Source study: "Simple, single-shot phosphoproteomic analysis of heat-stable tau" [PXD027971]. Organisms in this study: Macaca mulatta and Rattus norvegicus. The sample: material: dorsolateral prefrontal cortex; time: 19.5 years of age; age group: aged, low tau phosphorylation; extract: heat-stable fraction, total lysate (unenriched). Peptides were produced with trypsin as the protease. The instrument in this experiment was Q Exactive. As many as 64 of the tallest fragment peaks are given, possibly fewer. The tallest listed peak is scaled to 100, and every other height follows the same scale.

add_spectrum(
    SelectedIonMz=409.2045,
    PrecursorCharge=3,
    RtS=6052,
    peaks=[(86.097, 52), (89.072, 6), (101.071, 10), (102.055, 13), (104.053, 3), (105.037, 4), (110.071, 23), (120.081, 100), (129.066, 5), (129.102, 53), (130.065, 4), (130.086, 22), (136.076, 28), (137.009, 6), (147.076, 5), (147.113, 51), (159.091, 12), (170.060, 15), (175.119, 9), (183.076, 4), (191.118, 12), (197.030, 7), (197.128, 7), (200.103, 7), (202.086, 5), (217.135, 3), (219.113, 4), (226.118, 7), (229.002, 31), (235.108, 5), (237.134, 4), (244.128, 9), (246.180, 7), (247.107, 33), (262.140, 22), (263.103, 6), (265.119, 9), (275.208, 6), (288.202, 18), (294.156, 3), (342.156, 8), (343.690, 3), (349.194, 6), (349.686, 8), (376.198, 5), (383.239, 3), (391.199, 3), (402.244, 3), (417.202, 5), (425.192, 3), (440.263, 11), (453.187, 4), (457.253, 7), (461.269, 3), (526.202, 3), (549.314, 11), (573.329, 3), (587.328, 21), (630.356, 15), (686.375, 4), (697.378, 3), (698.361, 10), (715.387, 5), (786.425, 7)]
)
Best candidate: EYFAQFGHVK
Estimated probability: 0.99
Share of listed intensity explained: 53%
Cleavages seen: 7 of 9
Observed mass: 1224.592 Da
Stretches of unproven order: E1-F3
Annotated peaks:
  101.071 Q immonium
  102.055 a1
  110.071 H immonium
  120.081 F immonium
  129.102 y1-H2O
  130.086 y1-NH3
  136.076 Y immonium
  147.113 y1
  191.118 internal FA-CO
  200.103 internal AQ
  219.113 internal FA
  237.134 internal HV
  246.180 y2
  265.119 a2
  294.156 internal GHV
  342.156 internal FGH
  349.686 y6-NH3++
  383.239 y3
  440.263 y4
  587.328 y5
  698.361 y6-NH3
  715.387 y6
  786.425 y7